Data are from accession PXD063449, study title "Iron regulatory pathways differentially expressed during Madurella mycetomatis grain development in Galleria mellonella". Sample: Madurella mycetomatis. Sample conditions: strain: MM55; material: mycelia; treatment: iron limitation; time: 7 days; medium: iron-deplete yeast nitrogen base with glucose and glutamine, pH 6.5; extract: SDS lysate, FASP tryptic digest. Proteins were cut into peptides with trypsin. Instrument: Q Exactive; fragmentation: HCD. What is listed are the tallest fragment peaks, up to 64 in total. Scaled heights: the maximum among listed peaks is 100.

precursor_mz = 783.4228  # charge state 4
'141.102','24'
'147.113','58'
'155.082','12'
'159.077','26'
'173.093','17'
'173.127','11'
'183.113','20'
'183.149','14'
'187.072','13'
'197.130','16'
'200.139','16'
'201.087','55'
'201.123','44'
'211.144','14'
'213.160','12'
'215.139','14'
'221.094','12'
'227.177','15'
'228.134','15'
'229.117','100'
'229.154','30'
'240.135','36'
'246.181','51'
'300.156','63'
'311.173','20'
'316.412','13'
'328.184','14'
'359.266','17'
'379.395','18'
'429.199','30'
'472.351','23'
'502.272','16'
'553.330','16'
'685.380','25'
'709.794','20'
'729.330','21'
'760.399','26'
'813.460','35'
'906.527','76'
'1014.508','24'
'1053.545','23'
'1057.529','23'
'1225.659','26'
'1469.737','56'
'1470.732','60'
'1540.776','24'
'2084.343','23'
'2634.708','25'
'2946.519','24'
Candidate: LDAEKPVVRPYTPISDEDAKGYVDLLVK - 90%
Formula: C142H228N34O45; Calculated mass: 3129.6598 Da; Mass error: +0.7 ppm; Share of listed intensity explained: 58%; Backbone bonds with an ion: 11 of 27; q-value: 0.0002; Protein: NADH-cytochrome b5 reductase (MMYC01_202875, A0A175W9F5); Position in protein: 143-170; Protein's organism: Madurella mycetomatis; Precursor neutral mass: 3129.662 Da; Residues whose order the peaks leave open: L1-D2, K5-V8, R9-P10, Y11-T12, P13-K20, G21-D24
Annotation: 147.113 -> y1; 246.181 -> y2; 359.266 -> y3; 472.351 -> y4; 906.527 -> y8; 760.399 -> y20^3+; 229.117 -> b2; 300.156 -> b3; 429.199 -> b4; 553.330 -> b10^2+; 685.380 -> b12^2+; 229.154 -> y2-NH3; 1053.545 -> y19-NH3^2+; 201.123 -> a2; 159.077 -> internal DA-CO; 173.093 -> internal AE-CO; 183.149 -> internal PI-CO; 187.072 -> internal DA; 197.130 -> internal PV; 200.139 -> internal AK; 201.087 -> internal AE; 211.144 -> internal PI; 213.160 -> internal LV; 221.094 -> internal GY; 227.177 -> internal LL